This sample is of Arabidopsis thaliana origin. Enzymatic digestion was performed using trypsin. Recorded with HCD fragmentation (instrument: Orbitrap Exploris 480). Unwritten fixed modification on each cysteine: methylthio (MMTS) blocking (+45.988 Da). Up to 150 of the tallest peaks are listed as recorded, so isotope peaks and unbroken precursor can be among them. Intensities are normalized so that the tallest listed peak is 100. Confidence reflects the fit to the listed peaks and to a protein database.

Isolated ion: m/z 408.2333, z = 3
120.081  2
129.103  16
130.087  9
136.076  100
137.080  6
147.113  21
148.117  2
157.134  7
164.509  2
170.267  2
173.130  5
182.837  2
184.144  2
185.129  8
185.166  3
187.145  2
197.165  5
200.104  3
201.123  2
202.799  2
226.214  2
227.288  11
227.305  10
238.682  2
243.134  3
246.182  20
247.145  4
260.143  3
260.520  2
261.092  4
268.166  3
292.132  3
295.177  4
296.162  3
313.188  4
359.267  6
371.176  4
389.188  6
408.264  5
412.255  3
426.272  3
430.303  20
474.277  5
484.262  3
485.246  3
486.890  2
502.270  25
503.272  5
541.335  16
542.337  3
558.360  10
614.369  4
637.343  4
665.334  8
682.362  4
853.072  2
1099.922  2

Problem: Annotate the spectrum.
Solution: 129.103 = y1-H2O, 130.087 = y1-NH3, 136.076 = imm(Y), 137.080 = imm(Y) M+1, 147.113 = y1, 148.117 = y1 M+1, 157.134 = internal AI-CO, 185.129 = internal AI, 200.104 = internal QA, 243.134 = internal EL, 246.182 = y2, 260.143 = b2, 261.092 = internal ME, 292.132 = internal YQ, 313.188 = internal QAI, 359.267 = y3, 371.176 = b3-H2O, 389.188 = b3, 412.255 = internal QAIV, 430.303 = y4, 474.277 = a4, 484.262 = b4-H2O, 485.246 = b4-NH3, 502.270 = b4, 503.272 = b4 M+1, 541.335 = y5-NH3, 542.337 = y5-NH3 M+1, 558.360 = y5, 637.343 = a5, 665.334 = b5

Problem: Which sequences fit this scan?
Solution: KMELYQAIVK (99%)

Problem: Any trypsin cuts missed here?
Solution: The enzyme failed to cut after K1, giving a count of 1.

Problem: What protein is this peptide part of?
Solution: Calcium-binding EF hand family protein (AN1_LOCUS2300, A0A654ECX6), residues 722 to 731; number of other genes with the same peptide: 4.

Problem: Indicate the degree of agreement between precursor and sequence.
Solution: Calculation gives m/z 408.2337, hence an error of -0.9 ppm.